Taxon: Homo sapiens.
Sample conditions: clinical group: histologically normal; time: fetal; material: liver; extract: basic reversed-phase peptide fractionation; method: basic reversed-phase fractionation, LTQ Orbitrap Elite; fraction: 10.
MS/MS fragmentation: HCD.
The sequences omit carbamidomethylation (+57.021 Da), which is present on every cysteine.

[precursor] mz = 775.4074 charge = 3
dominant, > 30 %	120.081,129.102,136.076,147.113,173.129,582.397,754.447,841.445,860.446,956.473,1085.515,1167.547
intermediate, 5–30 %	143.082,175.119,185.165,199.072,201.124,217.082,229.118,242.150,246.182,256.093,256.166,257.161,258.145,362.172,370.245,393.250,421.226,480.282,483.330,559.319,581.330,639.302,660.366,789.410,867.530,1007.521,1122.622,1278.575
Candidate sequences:
1. KQILVGDIGDTVEDPYTSFVK: firm, 99%
Theoretical neutral mass: 2323.1947 Da | Precursor mass error: +2.4 ppm | Bond coverage: 14 of 20 | Protein match: Cofilin-2 (CFL2, Q9Y281)
Fragment matches:
147.113: y1 +K
246.182: y2 +V
393.250: y3 +F
480.282: y4 +S
581.330: y5 +T
841.445: y7 +PY
421.226: y7 2+
956.473: y8 +D
1085.515: y9 +E
257.161: b2 +KQ
370.245: b3 +I
483.330: b4 +L
582.397: b5 +V
754.447: b7 +GD
867.530: b8 +I
129.102: y1-H2O
1167.547: y10-NH3
120.081: b2-H2O 2+
1122.622: b11-H2O
173.129: internal TV-CO
199.072: internal DT-H2O
201.124: internal TV
217.082: internal DT
229.118: internal DI
242.150: internal QI
362.172: internal PYT
136.076: imm(Y)